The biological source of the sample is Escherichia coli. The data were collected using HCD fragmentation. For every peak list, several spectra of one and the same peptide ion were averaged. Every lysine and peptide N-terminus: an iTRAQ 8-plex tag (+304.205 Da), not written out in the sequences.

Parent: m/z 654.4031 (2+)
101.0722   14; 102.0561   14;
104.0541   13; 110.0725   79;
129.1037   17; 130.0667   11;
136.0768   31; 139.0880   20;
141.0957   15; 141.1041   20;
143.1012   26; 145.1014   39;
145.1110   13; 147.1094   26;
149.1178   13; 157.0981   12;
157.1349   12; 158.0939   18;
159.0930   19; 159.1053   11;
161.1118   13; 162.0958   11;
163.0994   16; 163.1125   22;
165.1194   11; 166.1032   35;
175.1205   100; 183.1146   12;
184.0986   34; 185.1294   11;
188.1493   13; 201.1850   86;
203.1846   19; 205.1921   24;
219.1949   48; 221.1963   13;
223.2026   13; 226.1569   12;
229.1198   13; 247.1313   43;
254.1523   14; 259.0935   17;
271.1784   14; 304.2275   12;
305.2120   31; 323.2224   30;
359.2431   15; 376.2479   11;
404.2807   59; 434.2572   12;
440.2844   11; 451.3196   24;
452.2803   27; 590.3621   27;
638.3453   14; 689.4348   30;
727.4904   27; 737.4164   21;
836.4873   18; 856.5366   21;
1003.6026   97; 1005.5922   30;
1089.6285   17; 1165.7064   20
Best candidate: FEGVVIAIR
Probability: 99%
Explained intensity: 20%
Backbone bonds with an ion: 7 of 8
Organism: Escherichia coli
Residues whose order the peaks leave open: A7-I8
Ions assigned: y1 175.1205 | y3 359.2431 | y7 727.4904 | y8 856.5366 | b1 452.2803 | b3 638.3453 | b4 737.4164 | b5 836.4873 | y1-NH3 158.0939 | y2-NH3 271.1784 | imm. E 102.0561 | tag ion 305.2120